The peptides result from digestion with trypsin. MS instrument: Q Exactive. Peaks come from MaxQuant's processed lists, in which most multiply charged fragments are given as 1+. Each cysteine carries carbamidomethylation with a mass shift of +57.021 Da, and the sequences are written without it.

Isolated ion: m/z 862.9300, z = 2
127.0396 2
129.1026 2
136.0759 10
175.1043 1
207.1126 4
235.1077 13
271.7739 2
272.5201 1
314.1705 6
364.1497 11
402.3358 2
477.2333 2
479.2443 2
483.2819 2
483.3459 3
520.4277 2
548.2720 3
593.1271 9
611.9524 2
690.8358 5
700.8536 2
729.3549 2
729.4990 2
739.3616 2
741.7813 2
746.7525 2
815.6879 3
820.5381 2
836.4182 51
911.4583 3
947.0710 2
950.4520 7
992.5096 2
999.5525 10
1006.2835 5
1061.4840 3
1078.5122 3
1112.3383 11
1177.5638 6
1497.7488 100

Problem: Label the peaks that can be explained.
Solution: 479.2443 -> y5; 739.3616 -> y7; 836.4182 -> y8; 950.4520 -> y9; 1078.5122 -> y10; 235.1077 -> b2; 364.1497 -> b3; 477.2333 -> b4; 548.2720 -> b5; 129.1026 -> y1-H2O; 1061.4840 -> y10-NH3; 207.1126 -> a2; 314.1705 -> int. AEL; 136.0759 -> Y immonium

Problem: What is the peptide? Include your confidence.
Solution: YAELAVQNPPYSSSAK 99%

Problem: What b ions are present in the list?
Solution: b2, b3, b4 and b5.

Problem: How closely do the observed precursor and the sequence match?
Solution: That is an error of +2.2 ppm, since the calculated m/z is 862.9281.